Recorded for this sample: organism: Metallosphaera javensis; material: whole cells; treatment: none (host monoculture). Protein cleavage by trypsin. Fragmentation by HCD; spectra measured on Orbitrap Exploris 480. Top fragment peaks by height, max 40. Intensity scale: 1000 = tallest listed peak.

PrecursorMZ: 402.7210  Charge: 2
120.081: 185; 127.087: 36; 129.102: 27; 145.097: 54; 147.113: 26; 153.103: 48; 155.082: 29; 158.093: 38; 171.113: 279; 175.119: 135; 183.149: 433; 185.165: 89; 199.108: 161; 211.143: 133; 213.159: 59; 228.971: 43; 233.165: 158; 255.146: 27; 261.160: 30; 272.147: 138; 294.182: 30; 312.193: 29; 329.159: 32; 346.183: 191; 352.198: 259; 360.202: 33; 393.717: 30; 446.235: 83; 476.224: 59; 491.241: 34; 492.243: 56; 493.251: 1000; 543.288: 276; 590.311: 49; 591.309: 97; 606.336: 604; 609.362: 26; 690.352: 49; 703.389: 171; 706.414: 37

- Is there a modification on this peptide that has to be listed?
  Modifications to report: none.

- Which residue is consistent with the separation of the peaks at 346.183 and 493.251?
  Between the peaks lies a gap of 147.068, matching phenylalanine (F), for which the residue mass is 147.068.

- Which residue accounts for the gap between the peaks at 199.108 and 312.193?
  Delta = 113.085; match: leucine or isoleucine (L/I) (residue mass 113.084).

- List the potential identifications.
  1. TPIFGNR - 99%

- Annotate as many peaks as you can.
  imm. F at 120.08, y1-NH3 at 158.09, a2 at 171.11, y1 at 175.12, internal PI-CO at 183.15, b2 at 199.11, internal PI at 211.14, internal IF-CO at 233.17, internal IF at 261.16, b3-H2O at 294.18, b3 at 312.19, y3-NH3 at 329.16, y3 at 346.18, y6 2+ at 352.20, precursor-H2O 2+ at 393.72, y4-NH3 at 476.22, y4 at 493.25, y5 at 606.34, y6 at 703.39

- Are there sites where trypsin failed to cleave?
  It has none.